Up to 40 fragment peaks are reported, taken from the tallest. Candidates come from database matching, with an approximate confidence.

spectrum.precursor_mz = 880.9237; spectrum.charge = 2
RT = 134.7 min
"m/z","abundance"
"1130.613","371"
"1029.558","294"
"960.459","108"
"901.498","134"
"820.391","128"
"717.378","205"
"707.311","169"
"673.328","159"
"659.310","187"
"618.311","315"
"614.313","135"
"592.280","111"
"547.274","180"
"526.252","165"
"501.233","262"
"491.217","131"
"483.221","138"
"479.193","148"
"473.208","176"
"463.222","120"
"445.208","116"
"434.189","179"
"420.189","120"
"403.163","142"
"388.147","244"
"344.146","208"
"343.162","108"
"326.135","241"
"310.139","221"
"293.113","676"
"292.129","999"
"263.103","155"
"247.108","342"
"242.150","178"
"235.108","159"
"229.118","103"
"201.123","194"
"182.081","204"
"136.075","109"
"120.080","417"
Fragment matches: 182.08 is y1, 310.14 is y2, 229.12 is b2, 344.15 is b3, 491.22 is b4, 292.13 is y2-H2O, 293.11 is y2-NH3, 326.14 is b3-H2O, 473.21 is b4-H2O, 707.31 is b6-H2O, 820.39 is b7-H2O, 201.12 is a2, 343.16 is internal-NDL, 388.15 is internal-GTND, 120.08 is imm F, 136.08 is imm Y
Top hit: EVDFFSIGTNDLIQY, probability 90%
Formula: C81H117N17O27 | Theoretical neutral mass: 1759.8305 Da | Precursor error: +1.3 ppm | Backbone bonds with an ion: 5 of 14 | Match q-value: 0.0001 | Neutral mass: 1759.833 Da | Peptide ends: one end was not made by the enzyme

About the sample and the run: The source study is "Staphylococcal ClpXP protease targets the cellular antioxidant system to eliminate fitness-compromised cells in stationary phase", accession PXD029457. In terms of species, the sample is from Staphylococcus aureus. Cleavage enzyme: trypsin. Acquisition was done on Orbitrap Fusion Lumos.